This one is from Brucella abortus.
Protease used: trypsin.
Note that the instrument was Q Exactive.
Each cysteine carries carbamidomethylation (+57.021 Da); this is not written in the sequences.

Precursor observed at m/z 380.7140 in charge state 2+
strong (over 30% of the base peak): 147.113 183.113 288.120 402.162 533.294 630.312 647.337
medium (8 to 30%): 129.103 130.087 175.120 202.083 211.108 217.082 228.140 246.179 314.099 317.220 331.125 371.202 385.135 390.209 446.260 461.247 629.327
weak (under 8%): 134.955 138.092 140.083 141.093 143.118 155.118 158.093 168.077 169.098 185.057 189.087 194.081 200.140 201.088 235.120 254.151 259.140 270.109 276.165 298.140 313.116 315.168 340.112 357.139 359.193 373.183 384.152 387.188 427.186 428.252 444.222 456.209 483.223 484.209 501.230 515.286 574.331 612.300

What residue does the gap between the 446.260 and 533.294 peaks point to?
The peaks are 87.034 apart, matching serine (S) with residue mass 87.032.

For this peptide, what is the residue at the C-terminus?
K = lysine.

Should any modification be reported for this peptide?
None.

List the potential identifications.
{"LNSEAVK": "99%"}

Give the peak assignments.
mz,ion
129.103,y1-H2O+
130.087,y1-NH3+
147.113,y1+
189.087,SE-CO internal
200.140,a2+
201.088,EA internal
202.083,NS internal
211.108,b2-NH3+
217.082,SE internal
246.179,y2+
270.109,SEA-H2O internal
288.120,SEA internal
298.140,b3-NH3+
313.116,NSE-H2O internal
315.168,b3+
317.220,y3+
331.125,NSE internal
387.188,SEAV internal
402.162,NSEA internal
427.186,b4-NH3+
428.252,y4-H2O+
446.260,y4+
515.286,y5-H2O+
533.294,y5+
629.327,y6-H2O+
630.312,y6-NH3+
647.337,y6+

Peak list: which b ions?
b3.

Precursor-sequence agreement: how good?
Against the calculated m/z of 380.7136, the error is +1.0 ppm.

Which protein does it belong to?
UDP-3-O-acyl-N-acetylglucosamine deacetylase (lpxC, Q57C85), residues 266 to 272.